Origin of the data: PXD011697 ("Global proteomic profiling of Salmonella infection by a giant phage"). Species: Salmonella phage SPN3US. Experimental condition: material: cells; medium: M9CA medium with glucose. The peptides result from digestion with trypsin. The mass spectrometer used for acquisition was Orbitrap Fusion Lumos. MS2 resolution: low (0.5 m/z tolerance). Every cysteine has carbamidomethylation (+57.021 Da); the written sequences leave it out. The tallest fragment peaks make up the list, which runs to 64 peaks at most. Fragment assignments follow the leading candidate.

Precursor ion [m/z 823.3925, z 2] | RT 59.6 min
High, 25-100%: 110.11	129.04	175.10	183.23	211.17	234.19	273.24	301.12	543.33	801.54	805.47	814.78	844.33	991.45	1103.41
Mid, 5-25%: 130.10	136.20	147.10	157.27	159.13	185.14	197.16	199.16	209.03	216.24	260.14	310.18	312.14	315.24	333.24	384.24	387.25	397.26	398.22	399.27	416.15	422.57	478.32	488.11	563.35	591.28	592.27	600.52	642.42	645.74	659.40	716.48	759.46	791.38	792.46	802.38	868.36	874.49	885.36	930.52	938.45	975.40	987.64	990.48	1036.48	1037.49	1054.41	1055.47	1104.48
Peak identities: 129.04 = y1-H2O | 136.20 = imm(Y) | 147.10 = y1 | 159.13 = imm(W) | 234.19 = y2 | 273.24 = a2 | 301.12 = b2 | 315.24 = y3-H2O | 333.24 = y3 | 398.22 = b3-H2O | 416.15 = b3 | 543.33 = y5 | 814.78 = p-H2O 2+ | 844.33 = b7 | 930.52 = y9 | 975.40 = b8 | 1103.41 = b9 | 1104.48 = b9 isotope
Top hit: HYDWNGAMQPLVSK (confident)
Monoisotopic mass: 1644.7719 Da; Error: -0.9 ppm; Explained intensity: 41%; Backbone bonds with an ion: 9 of 13; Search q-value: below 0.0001; Observed mass: 1644.770 Da; Order not shown by the fragments: H1-Y2, W4-N5, G6-A7, P10-L11